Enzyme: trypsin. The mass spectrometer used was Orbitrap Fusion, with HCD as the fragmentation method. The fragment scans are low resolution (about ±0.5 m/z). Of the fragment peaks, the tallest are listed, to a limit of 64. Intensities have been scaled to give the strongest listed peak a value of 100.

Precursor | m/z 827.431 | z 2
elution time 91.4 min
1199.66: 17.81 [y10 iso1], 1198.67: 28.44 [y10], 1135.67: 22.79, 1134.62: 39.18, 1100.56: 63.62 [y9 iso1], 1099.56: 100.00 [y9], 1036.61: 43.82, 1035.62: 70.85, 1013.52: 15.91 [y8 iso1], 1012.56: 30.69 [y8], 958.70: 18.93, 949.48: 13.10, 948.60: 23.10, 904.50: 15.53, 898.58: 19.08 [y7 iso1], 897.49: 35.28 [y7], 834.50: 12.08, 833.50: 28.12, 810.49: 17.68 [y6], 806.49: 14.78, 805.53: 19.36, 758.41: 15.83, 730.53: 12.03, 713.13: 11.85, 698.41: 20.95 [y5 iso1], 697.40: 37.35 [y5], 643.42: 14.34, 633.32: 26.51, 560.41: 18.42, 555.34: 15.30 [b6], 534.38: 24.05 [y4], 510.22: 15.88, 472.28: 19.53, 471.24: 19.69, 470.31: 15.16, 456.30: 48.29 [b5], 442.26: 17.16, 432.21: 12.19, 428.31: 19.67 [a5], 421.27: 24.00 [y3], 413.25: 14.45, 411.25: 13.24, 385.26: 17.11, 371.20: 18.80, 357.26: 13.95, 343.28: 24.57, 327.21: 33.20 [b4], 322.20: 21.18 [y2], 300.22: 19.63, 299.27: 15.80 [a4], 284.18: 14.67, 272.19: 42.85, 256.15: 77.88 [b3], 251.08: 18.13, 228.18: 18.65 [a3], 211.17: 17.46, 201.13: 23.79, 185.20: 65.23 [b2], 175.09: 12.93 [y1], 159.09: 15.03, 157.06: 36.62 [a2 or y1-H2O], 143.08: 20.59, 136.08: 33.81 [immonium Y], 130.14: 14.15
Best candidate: ALAAEVSDSLYLVM(+15.99)R - firm
Modified residues: oxidation on M14
Monoisotopic mass: 1652.8444 Da
Explained intensity: 51%